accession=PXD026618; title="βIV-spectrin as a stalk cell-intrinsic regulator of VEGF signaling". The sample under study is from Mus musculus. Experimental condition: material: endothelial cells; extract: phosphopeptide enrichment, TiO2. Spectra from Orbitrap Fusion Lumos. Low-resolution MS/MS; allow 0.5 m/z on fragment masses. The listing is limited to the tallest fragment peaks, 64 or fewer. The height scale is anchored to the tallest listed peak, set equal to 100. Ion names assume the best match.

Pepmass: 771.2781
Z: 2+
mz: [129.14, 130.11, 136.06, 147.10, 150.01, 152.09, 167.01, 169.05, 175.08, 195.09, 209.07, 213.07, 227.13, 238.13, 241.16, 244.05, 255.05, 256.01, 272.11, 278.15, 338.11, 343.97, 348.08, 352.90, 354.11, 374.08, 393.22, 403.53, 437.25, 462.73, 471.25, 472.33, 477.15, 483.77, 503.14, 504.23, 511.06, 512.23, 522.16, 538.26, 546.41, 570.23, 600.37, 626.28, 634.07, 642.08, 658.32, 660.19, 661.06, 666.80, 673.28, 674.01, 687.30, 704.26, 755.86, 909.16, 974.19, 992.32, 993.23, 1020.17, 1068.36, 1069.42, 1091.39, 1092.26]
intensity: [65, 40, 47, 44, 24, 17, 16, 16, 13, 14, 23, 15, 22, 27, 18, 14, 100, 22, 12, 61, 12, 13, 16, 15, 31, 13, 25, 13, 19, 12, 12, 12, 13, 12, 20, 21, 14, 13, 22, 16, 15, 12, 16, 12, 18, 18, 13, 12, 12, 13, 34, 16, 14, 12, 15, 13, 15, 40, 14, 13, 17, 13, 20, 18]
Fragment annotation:
147.10 → y1 +K
278.15 → y2 +M
393.22 → y3 +D
522.16 → y4 +E
909.16 → y7 +EEE
1020.17 → b8
129.14 → y1-H2O
504.23 → y4-H2O
992.32 → y8-H3PO4
1091.39 → y9-H3PO4
255.05 → b3-H3PO4
354.11 → b4-H3PO4
993.23 → y8-H3PO4 isotope
Rank 1: S[Phospho]GKVT[Phospho]EEEEDMK
Confidence: high, 99%
Mods: phosphorylation on S1 and phosphorylation on T5
Elemental formula: C55H94N14O31P2S
Calculated monoisotopic mass: 1540.5405 Da
Matched intensity: 35%
Taxon: Mus musculus
Residues whose order the peaks leave open: S1-T5